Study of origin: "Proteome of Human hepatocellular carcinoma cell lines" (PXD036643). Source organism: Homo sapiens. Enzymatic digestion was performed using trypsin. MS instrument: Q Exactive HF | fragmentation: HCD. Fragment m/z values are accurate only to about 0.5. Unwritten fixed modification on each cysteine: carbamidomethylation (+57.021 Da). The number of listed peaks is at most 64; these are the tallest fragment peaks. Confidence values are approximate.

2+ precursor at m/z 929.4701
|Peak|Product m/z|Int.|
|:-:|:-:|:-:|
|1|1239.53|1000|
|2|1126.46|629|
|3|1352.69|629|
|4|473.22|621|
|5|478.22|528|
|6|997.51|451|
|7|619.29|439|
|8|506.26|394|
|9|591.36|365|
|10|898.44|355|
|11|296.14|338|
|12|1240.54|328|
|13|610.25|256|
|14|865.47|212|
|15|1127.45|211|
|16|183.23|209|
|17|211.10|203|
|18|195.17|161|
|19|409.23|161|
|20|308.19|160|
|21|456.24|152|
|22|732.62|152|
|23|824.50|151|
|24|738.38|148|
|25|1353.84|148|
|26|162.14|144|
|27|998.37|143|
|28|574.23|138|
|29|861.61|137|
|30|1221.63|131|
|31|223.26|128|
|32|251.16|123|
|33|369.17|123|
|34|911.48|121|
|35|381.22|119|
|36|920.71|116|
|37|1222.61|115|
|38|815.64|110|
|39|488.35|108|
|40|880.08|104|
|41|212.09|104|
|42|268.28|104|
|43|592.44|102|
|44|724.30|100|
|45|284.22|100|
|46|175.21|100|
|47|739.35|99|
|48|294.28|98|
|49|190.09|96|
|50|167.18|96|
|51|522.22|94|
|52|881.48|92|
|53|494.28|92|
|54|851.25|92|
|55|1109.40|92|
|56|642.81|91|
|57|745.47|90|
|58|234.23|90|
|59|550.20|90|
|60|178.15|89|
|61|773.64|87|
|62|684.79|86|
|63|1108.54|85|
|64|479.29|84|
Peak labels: 175.21: y1 +R, 473.22: y4 +PNS, 610.25: y5 +H, 738.38: y6 +Q, 898.44: y7 +C, 997.51: y8 +V, 1126.46: y9 +E, 1239.53: y10 +L, 1352.69: y11 +L, 745.47: y12^2 +H, 824.50: y14^2 +TG, 211.10: b2 +PL, 369.17: b4 +TG, 506.26: b5 +H, 619.29: b6 +L, 861.61: b8 +LE, 456.24: y4-NH3, 183.23: a2, 284.22: a3, 478.22: a5, 591.36: a6, 920.71: precursor-H2O^2, 998.37: y8+i, 1127.45: y9+i, 1240.54: y10+i, 1353.84: y11+i
What it could be:
* PLTGHLLEVCQHPNSR: secure
Modifications: only the fixed ones | Molecular formula: C79H128N26O24S | Theoretical neutral mass: 1856.9316 Da | Explained intensity: 64% | Protein's organism: Homo sapiens